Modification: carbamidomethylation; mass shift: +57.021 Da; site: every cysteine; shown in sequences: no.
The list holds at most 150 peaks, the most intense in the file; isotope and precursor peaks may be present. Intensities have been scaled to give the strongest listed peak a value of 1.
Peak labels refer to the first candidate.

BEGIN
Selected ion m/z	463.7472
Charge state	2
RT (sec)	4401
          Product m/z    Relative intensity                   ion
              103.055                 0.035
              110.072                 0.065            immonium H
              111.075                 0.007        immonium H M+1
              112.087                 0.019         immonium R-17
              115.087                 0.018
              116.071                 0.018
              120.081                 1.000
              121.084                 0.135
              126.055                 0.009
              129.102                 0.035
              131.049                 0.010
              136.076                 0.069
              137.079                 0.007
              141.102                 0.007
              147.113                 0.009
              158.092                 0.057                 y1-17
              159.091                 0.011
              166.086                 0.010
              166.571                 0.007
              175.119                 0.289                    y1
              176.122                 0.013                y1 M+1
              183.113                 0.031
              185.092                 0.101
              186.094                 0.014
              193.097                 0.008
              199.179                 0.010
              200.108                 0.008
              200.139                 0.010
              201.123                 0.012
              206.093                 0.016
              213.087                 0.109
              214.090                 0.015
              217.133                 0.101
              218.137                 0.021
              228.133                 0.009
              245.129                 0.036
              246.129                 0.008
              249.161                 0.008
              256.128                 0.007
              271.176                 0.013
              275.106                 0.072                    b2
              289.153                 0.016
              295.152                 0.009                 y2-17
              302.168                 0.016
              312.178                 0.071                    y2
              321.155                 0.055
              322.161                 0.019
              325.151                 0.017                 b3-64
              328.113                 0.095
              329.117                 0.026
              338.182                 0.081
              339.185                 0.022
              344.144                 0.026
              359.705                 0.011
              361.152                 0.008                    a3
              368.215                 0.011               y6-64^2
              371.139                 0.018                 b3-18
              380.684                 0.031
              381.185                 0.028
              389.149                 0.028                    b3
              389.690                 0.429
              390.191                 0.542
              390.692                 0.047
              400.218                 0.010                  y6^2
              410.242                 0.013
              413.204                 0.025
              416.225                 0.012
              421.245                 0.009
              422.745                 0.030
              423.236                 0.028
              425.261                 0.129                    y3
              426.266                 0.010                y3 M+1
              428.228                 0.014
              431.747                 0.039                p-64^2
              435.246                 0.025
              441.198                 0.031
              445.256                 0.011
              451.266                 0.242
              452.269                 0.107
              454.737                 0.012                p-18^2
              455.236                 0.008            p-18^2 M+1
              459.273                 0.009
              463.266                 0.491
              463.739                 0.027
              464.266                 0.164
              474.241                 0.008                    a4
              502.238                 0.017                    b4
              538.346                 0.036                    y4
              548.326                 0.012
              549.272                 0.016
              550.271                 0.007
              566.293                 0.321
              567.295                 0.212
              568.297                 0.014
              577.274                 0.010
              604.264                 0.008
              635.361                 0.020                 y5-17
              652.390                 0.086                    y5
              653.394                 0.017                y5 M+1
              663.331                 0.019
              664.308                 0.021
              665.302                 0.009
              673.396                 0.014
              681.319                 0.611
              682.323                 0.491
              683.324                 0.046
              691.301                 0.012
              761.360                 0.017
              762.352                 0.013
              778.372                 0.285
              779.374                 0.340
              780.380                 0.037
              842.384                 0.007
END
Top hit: [Formyl]-VM[Oxidation]NILHR, high
Bond coverage: 6 of 6 | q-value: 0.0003 | Protein: NADH-ubiquinone oxidoreductase 75 kDa subunit, mitochondrial (Ndufs1, Q91VD9) | Taxon: Mus musculus | Residues the ladder does not order: none

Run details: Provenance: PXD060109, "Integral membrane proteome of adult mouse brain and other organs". Sample organism: Mus musculus. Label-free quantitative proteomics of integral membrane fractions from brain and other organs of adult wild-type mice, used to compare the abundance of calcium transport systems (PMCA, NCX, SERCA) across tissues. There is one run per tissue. Recorded for this sample: genotype: wild type; material: heart; extract: integral membrane fraction (carbonate-extracted); time: adult. The digesting enzyme was trypsin.